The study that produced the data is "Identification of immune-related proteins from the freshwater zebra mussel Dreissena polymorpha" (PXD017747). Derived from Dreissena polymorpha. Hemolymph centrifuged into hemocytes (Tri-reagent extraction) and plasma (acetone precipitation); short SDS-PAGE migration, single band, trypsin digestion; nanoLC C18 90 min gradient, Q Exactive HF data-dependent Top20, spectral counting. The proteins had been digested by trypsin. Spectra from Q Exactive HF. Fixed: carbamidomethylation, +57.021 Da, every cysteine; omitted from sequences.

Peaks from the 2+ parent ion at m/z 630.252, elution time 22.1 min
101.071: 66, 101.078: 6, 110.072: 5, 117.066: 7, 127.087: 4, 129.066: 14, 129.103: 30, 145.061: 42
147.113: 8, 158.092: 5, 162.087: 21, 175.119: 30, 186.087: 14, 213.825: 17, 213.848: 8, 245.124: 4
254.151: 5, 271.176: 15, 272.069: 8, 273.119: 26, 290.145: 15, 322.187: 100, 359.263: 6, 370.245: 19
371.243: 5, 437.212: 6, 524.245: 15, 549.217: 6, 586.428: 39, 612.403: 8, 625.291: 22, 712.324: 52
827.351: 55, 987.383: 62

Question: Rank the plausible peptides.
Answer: SGQCDSTSDFR
Confidence in the match: confident, 99%
Next best: none found

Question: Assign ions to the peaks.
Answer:
ion	m/z
imm. Q	101.071
a2	117.066
b2	145.061
y1-NH3	158.092
y1	175.119
internal GQ	186.087
a3	245.124
b3	273.119
y2	322.187
y3	437.212
y4	524.245
y9-H2O++	549.217
y5	625.291
y6	712.324
y7	827.351
y8	987.383

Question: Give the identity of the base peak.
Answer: What appears at m/z 322.187 is y2, namely the last 2 residues (FR), charge 1+.

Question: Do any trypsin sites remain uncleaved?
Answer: The peptide contains none.

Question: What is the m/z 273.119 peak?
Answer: The peak at m/z 273.119 is the ion b3, which here means the first 3 residues (SGQ), charge 1+.

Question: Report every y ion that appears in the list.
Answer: y1, y2, y3, y4, y5, y6, y7 and y8.